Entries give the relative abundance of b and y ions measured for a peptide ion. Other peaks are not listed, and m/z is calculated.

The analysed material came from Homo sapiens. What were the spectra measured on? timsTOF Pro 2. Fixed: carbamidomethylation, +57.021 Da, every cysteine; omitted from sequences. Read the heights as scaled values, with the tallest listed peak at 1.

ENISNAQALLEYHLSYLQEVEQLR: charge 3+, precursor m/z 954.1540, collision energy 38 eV
moz:357.177 height:0.357 ion:b(3)
moz:507.783 height:0.671 ion:y(8)^2
moz:558.252 height:0.221 ion:b(5)
moz:629.289 height:0.186 ion:b(6)
moz:757.348 height:0.336 ion:b(7)
moz:757.902 height:0.171 ion:y(12)^2
moz:773.415 height:0.250 ion:y(6)
moz:828.385 height:0.500 ion:b(8)
moz:901.474 height:0.450 ion:y(7)
moz:903.955 height:0.371 ion:y(14)^2
moz:960.497 height:0.336 ion:y(15)^2
moz:1014.558 height:0.579 ion:y(8)
moz:1017.039 height:0.343 ion:y(16)^2
moz:1052.557 height:0.322 ion:y(17)^2
moz:1116.587 height:1.000 ion:y(18)^2
moz:1152.105 height:0.350 ion:y(19)^2
moz:1177.621 height:0.143 ion:y(9)
moz:1209.127 height:0.357 ion:y(20)^2
moz:1252.643 height:0.400 ion:y(21)^2
moz:1309.185 height:0.486 ion:y(22)^2
moz:1677.859 height:0.064 ion:y(13)

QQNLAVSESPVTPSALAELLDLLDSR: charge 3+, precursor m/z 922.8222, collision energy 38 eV
moz:377.178 height:0.814 ion:y(3)
moz:654.357 height:0.543 ion:b(6)
moz:718.373 height:0.865 ion:y(6)
moz:756.917 height:0.644 ion:y(14)^2
moz:807.441 height:1.000 ion:y(15)^2
moz:870.432 height:0.441 ion:b(8)
moz:944.541 height:0.695 ion:y(8)
moz:1073.584 height:0.526 ion:y(9)
moz:1144.621 height:0.356 ion:y(10)
moz:1254.632 height:0.153 ion:b(12)
moz:1613.875 height:0.322 ion:y(15)

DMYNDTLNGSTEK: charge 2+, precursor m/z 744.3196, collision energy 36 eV
moz:247.075 height:0.401 ion:b(2)
moz:276.155 height:0.489 ion:y(2)
moz:377.203 height:0.664 ion:y(3)
moz:464.235 height:0.336 ion:y(4)
moz:521.257 height:0.489 ion:y(5)
moz:635.299 height:0.621 ion:y(6)
moz:639.208 height:0.292 ion:b(5)
moz:740.256 height:0.409 ion:b(6)
moz:748.384 height:0.489 ion:y(7)
moz:849.431 height:0.292 ion:y(8)
moz:853.340 height:0.423 ion:b(7)
moz:964.458 height:0.839 ion:y(9)
moz:1024.404 height:0.088 ion:b(9)
moz:1078.501 height:1.000 ion:y(10)
moz:1241.564 height:0.431 ion:y(11)

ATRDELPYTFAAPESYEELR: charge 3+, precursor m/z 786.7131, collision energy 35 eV
moz:392.203 height:1.000 ion:b(7)^2
moz:473.735 height:0.394 ion:b(8)^2
moz:511.743 height:0.482 ion:y(8)^2
moz:524.259 height:0.477 ion:b(9)^2
moz:546.288 height:0.471 ion:y(4)
moz:547.262 height:0.583 ion:y(9)^2
moz:573.263 height:0.359 ion:b(5)
moz:582.780 height:0.624 ion:y(10)^2
moz:597.793 height:0.871 ion:b(10)^2
moz:633.312 height:0.847 ion:b(11)^2
moz:668.830 height:0.565 ion:b(12)^2
moz:686.347 height:0.547 ion:b(6)
moz:706.838 height:0.106 ion:y(12)^2
moz:709.352 height:0.341 ion:y(5)
moz:783.400 height:0.418 ion:b(7)
moz:796.384 height:0.653 ion:y(6)
moz:893.438 height:0.559 ion:y(15)^2
moz:925.426 height:0.288 ion:y(7)
moz:946.463 height:0.306 ion:b(8)
moz:1022.479 height:0.735 ion:y(8)
moz:1047.510 height:0.065 ion:b(9)
moz:1093.516 height:0.429 ion:y(9)
moz:1093.524 height:0.553 ion:y(18)^2
moz:1164.553 height:0.229 ion:y(10)
moz:1194.579 height:0.118 ion:b(10)
moz:1265.616 height:0.276 ion:b(11)
moz:1311.622 height:0.053 ion:y(11)
moz:1336.653 height:0.471 ion:b(12)

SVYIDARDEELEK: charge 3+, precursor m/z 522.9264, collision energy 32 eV
moz:276.155 height:0.639 ion:y(2)
moz:389.239 height:0.714 ion:y(3)
moz:463.255 height:0.662 ion:b(4)
moz:495.249 height:0.406 ion:y(8)^2
moz:552.762 height:0.481 ion:y(9)^2
moz:609.304 height:0.519 ion:y(10)^2
moz:647.325 height:0.384 ion:y(5)
moz:690.836 height:0.654 ion:y(11)^2
moz:762.352 height:0.459 ion:y(6)
moz:918.453 height:1.000 ion:y(7)
moz:989.490 height:0.459 ion:y(8)
moz:1104.517 height:0.090 ion:y(9)

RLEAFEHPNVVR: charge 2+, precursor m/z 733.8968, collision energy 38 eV
moz:373.256 height:0.150 ion:y(3)
moz:470.272 height:0.862 ion:b(4)
moz:584.352 height:0.700 ion:y(5)
moz:721.410 height:0.550 ion:y(6)
moz:746.383 height:1.000 ion:b(6)
moz:1068.558 height:0.550 ion:y(9)
moz:1197.601 height:0.750 ion:y(10)

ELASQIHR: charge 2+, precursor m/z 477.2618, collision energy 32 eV
moz:425.262 height:1.000 ion:y(3)
moz:553.320 height:0.955 ion:y(4)
moz:640.353 height:0.507 ion:y(5)
moz:711.390 height:0.702 ion:y(6)
moz:824.474 height:0.791 ion:y(7)

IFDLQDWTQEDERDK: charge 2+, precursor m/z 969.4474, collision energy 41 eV
moz:262.140 height:1.000 ion:y(2)
moz:547.283 height:0.716 ion:y(4)
moz:662.310 height:0.657 ion:y(5)
moz:732.356 height:0.955 ion:b(6)
moz:791.353 height:0.597 ion:y(6)
moz:919.412 height:0.866 ion:y(7)
moz:1020.459 height:0.269 ion:y(8)
moz:1206.539 height:0.194 ion:y(9)
moz:1449.624 height:0.343 ion:y(11)